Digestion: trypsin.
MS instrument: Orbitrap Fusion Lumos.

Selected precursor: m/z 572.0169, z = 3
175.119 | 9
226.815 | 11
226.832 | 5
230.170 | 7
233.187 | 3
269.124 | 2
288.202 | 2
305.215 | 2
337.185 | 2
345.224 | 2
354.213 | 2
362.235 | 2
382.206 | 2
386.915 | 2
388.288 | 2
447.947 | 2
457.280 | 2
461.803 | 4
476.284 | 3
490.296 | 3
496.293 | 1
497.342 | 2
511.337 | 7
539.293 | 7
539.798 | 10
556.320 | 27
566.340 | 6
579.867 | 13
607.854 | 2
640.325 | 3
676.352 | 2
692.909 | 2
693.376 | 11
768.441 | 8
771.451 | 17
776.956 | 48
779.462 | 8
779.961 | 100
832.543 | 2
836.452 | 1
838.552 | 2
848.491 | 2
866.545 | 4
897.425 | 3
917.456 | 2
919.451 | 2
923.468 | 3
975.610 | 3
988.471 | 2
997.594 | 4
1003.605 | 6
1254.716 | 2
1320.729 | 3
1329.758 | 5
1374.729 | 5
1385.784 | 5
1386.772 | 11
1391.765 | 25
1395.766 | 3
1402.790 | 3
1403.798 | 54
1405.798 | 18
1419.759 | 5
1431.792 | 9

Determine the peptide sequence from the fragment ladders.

Precursor record: m/z 572.0169 | charge 3+ | neutral mass 1713.029 Da.

y series (read from the C-terminus; start 19.018, water plus a proton):
y1 175.119: +156.101 = R
y2 288.202: +113.083 = L/I
y3 345.224: +57.022 = G
y5 556.320: +211.096 = maybe N + P; order not shown
y6 693.376: +137.056 = H
From the end of the y ladder to the whole peptide (MH+): 1020.66 = a gap that this step does not resolve

We read the b series from the N-terminus, starting from a proton (1.007):
b1 362.235: +361.228 = G with the terminal +304.21
b2 490.296: +128.061 = Q

Given the precursor mass, the b ion at 490.296 and the y ion at 693.376 break bonds that are 531.37 apart: maybe K(+304.21) + V; order not shown

These steps get as far as [+304.2071]-GQ[531.37]H[211.096]GLR, leaving the gaps open. Each L may be isoleucine.

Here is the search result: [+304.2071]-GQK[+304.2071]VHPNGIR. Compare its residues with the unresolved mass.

- K[+304.2071]V: calculated 531.371, observed 531.37
- PN: calculated 211.096, observed 211.096
Its calculated mass is 1713.030 Da, and the precursor gives 1713.029.

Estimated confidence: almost certain
Peak assignments: y1 = 175.12 | y2 = 288.20 | tag ion = 305.22 | y3 = 345.22 | b1 = 362.24 | b3++ = 461.80 | b2 = 490.30 | b4++ = 511.34 | y5-NH3 = 539.29 | y5 = 556.32 | precursor-NH3+++ = 566.34 | b5++ = 579.87 | y6-NH3 = 676.35 | y6 = 693.38